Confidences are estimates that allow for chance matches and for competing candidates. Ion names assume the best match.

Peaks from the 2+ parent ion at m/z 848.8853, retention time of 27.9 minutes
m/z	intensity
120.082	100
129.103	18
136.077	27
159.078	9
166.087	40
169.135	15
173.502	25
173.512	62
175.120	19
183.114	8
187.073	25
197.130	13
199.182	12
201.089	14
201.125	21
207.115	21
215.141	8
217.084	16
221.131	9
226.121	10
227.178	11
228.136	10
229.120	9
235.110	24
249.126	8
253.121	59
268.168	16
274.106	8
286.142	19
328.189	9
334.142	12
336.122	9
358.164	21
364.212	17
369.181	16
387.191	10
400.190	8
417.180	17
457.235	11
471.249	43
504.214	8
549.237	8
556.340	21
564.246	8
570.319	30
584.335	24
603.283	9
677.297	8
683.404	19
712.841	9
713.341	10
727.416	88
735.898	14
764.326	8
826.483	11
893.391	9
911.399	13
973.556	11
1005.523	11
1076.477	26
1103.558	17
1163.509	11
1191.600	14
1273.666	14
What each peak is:
120.082 → imm(F)
136.077 → imm(Y)
159.078 → a2
166.087 → y1
187.073 → b2
235.110 → y2-18
253.121 → y2
286.142 → b3
369.181 → b4-18
387.191 → b4
400.190 → y3
549.237 → int PYSNS
603.283 → b6-18
1076.477 → y10
1163.509 → y11
Possible peptides:
- GEVTFSPYSNSGAFSF [very high]
Mods: none; Calculated mass: 1695.7417 Da; Cleavages seen: 8 of 15; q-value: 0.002; Observed mass: 1695.756 Da; Peptide ends: one end was not made by the enzyme; Stretches of unproven order: G1-E2, P7-A13

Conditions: Species of origin: Saccharomyces cerevisiae. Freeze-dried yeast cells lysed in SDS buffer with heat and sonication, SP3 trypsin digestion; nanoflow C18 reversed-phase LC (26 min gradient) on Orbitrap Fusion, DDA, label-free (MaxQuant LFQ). Experimental condition: method: nano C18 LC, Orbitrap Fusion DDA, label-free. Proteolysis: trypsin. Spectra were acquired by HCD fragmentation.